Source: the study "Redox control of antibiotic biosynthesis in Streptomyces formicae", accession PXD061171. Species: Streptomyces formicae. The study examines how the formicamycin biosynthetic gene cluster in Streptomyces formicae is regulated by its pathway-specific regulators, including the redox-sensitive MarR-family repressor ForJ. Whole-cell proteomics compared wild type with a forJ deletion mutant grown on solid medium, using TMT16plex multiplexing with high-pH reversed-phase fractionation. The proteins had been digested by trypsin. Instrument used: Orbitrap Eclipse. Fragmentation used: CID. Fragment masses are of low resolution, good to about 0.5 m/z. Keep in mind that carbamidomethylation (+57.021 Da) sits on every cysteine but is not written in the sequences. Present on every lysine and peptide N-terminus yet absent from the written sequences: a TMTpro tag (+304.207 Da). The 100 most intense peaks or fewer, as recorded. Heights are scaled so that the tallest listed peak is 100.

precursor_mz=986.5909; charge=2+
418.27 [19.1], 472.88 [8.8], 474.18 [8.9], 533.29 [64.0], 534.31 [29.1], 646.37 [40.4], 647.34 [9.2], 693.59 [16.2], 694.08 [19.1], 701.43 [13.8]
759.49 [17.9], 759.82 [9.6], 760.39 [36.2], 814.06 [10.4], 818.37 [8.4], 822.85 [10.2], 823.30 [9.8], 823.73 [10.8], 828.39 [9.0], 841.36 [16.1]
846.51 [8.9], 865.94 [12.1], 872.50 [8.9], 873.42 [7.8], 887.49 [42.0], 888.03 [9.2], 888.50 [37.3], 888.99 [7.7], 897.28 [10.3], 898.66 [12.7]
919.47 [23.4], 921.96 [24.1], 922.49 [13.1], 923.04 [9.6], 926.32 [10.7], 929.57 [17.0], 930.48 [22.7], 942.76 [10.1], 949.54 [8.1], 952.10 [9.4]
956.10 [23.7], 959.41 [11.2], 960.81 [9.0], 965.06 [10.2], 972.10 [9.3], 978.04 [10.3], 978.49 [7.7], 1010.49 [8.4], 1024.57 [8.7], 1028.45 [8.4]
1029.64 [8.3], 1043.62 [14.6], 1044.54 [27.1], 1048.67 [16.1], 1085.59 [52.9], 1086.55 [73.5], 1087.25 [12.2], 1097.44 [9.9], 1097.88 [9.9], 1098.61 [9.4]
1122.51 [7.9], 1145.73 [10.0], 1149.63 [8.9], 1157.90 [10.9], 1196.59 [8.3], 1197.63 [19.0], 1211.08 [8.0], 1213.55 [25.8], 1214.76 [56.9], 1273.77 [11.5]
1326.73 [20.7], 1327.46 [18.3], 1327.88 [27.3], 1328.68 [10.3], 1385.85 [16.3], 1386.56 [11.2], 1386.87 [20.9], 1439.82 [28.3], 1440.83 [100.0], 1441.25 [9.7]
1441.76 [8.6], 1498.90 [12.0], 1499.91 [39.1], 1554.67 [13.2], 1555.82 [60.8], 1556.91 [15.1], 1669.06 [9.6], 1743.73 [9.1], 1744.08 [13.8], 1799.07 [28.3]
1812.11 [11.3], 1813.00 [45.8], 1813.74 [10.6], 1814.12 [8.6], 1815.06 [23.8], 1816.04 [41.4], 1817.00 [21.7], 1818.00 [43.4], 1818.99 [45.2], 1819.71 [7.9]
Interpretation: LDLLQGVTQLIAVER [99%]
Modifications: only the fixed ones; Chemical formula: C82[13C]7H155N21[15N]2O26; Mass error: -0.8 ppm; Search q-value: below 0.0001
What each peak is: 533.29 = b2, 1085.59 = y10, 887.49 = b5, 646.37 = b3, 534.31 = b2 isotope, 1439.82 = y13, 1213.55 = y11, 1326.73 = y12, 418.27 = b1, 759.49 = b4, 929.57 = y8, 1385.85 = b10, 1043.62 = b7, 1498.90 = b11, 1669.06 = b13, 647.34 = b3 isotope, 828.39 = y7, 474.18 = y4, 1028.45 = y9, 1196.59 = y11-NH3, 978.49 = precursor-NH3^2+